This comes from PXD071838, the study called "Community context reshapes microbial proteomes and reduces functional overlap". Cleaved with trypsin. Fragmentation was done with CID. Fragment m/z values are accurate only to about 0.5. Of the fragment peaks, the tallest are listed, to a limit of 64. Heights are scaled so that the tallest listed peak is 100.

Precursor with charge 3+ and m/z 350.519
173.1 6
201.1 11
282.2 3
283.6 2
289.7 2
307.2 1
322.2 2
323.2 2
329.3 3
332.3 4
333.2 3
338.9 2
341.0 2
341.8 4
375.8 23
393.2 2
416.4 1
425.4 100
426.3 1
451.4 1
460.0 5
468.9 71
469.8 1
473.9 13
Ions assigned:
ion	m/z
y(7)²⁺	375.8
y(8)²⁺ +V	425.4
y(9)²⁺ +S	468.9
b(2) +IS	201.1
b(3)-H2O	282.2
a(2)	173.1
Possible identities:
- ISVGDKM(ox)AGR, 0.90
Theoretical neutral mass: 1048.5335 Da